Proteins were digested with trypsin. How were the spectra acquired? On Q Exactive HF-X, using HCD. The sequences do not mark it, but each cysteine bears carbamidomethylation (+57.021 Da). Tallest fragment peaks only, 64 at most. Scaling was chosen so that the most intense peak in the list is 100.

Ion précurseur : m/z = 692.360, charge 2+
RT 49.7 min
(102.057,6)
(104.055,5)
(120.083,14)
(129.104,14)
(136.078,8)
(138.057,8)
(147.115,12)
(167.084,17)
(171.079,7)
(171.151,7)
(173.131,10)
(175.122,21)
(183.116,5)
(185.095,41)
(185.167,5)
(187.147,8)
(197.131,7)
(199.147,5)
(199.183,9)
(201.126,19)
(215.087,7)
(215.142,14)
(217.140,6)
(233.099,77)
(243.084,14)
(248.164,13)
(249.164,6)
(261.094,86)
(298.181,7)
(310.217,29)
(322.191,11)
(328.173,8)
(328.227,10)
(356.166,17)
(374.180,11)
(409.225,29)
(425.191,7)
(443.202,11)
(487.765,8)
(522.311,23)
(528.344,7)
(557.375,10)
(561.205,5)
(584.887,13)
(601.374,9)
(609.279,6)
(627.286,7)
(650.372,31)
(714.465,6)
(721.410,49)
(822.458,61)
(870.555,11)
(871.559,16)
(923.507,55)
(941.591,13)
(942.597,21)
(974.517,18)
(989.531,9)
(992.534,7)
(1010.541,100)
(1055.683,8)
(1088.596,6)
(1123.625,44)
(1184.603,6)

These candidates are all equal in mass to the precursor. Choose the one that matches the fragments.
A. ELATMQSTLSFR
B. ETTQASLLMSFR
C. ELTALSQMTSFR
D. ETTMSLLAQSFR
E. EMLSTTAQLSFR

Candidate E, EMLSTTAQLSFR. Matched b and y fragment ions: 4 for A, 3 for B, 3 for C, 4 for D and 12 for E.

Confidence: 0.99
What each peak is: a1 (102.057); imm M (104.055); imm F (120.083); int LS-CO (173.131); y1 (175.122); int LS-H2O (183.116); int LS (201.126); a2 (233.099); b2-H2O (243.084); b2 (261.094); y2 (322.191); b3-H2O (356.166); b3 (374.180); y3 (409.225); b4-H2O (443.202); y4 (522.311); y5 (650.372); y6 (721.410); y7 (822.458); y8 (923.507); y9-H2O (992.534); y9 (1010.541); y10 (1123.625)